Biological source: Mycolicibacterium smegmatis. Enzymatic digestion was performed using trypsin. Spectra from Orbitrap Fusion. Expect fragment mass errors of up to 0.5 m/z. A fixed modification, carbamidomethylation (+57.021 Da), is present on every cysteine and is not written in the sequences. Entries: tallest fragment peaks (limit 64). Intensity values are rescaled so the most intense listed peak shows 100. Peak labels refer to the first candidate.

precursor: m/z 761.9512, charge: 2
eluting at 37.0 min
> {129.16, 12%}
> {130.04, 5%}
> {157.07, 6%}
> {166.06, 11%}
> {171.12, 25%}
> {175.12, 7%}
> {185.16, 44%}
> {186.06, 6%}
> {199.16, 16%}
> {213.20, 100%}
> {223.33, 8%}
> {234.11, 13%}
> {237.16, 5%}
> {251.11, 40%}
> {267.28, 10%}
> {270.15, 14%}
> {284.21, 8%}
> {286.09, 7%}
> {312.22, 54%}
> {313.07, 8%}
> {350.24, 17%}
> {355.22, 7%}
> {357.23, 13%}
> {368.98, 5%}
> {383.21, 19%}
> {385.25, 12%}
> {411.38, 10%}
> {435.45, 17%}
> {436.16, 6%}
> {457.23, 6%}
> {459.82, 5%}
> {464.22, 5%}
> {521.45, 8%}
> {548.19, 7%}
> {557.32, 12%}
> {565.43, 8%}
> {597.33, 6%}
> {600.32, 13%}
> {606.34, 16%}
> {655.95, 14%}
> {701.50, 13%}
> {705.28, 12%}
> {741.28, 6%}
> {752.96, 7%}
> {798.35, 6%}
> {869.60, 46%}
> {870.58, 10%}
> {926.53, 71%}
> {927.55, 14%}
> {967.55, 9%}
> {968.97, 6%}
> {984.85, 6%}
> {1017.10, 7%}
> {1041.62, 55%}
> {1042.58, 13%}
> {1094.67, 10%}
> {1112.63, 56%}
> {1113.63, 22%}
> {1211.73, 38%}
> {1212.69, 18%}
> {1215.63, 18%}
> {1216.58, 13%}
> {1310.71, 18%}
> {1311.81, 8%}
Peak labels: 129.16: y_1-18, 185.16: a_2, 213.20: b_2, 284.21: a_3, 312.22: b_3, 357.23: y_3, 411.38: b_4, 435.45: y_8^2+, 521.45: y_10^2+, 600.32: y_5, 606.34: y_12^2+, 655.95: y_13^2+, 701.50: y_6, 752.96: p-18^2+, 869.60: y_8, 870.58: y_8 isotope, 926.53: y_9, 927.55: y_9 isotope, 1041.62: y_10, 1042.58: y_10 isotope, 1094.67: y_11-18, 1112.63: y_11, 1113.63: y_11 isotope, 1211.73: y_12, 1212.69: y_12 isotope, 1310.71: y_13, 1311.81: y_13 isotope
First choice: LVVVADGPATSRPLK
Estimated probability: 99%
Molecular formula: C68H119N19O20 | Monoisotopic mass: 1521.8879 Da | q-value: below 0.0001 | From protein: Anti-sigma factor antagonist (MSMEG_6127, A0R5B0) | Position in protein: 82-96 | Species: Mycolicibacterium smegmatis | Observed mass: 1521.888 Da